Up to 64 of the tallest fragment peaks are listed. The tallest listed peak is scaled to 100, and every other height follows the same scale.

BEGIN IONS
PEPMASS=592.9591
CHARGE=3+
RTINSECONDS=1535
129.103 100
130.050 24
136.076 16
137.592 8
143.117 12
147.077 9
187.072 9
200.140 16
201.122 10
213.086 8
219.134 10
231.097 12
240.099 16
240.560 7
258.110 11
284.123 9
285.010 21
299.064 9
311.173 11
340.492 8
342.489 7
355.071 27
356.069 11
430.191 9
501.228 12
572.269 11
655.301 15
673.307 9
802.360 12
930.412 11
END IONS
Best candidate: KGEGEATEQATEQAKLS (90%)
PTMs: none | Elemental formula: C72H121N21O31 | Mass error: +1.0 ppm | Explained intensity: 20% | From protein: Glutathione peroxidase (NFIA_065020, A1D6J4) | Position in protein: 179-195 | Observed mass: 1775.855 Da | Residues whose order the peaks leave open: K1-E5, A10-K15, L16-S17
Ions assigned:
mz,ion
201.12,y2-H2O
219.13,y2
501.23,b5
572.27,b6
655.30,b7-H2O
673.31,b7
802.36,b8
930.41,b9

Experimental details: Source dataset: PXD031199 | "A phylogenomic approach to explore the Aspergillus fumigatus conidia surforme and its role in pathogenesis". Experimental condition: material: conidial surface peptides (trypsin shaving); medium: potato dextrose agar. Proteins were digested with trypsin. MS used: Q Exactive HF.